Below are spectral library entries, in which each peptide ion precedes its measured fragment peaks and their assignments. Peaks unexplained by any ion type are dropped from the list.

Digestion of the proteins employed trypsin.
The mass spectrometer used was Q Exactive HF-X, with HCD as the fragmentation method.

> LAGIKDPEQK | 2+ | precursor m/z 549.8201
102.057 15.9 E immonium,
129.104 100.0 y1-H2O,
130.088 23.9 y1-NH3,
147.115 41.9 y1,
157.136 30.1 a2,
185.131 19.4 b2,
242.153 26.2 b3,
257.164 12.9 y2-H2O,
258.147 21.9 y2-NH3,
275.175 25.7 y2,
355.165 9.6 internal PEQ,
457.756 19.4 y8^2+,
493.277 28.0 y9^2+,
501.273 89.8 y4,
541.302 12.0 prec-NH3^2+,
580.356 8.5 b6-H2O,
598.366 40.1 b6,
616.299 11.7 y5,
744.399 22.4 y6,
824.466 12.4 b8,
914.505 20.2 y8
Probability: 0.99

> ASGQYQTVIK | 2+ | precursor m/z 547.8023
101.073 20.5 Q immonium,
129.104 36.5 y1-H2O,
130.088 24.6 y1-NH3,
131.083 52.7 a2,
136.077 15.5 Y immonium,
141.068 13.4 b2-H2O,
147.115 63.7 y1,
159.079 55.7 b2,
198.090 18.7 b3-H2O,
260.200 33.8 y2,
273.123 18.2 internal SGQ,
344.161 10.1 b4,
359.269 11.3 y3,
431.251 14.2 y7-H2O^2+,
460.253 11.1 y8-NH3^2+,
460.319 30.6 y4,
571.355 10.0 y5-NH3,
588.381 37.4 y5,
751.444 100.0 y6,
862.481 10.9 y7-NH3,
879.508 10.5 y7,
936.527 53.4 y8
Probability: 0.99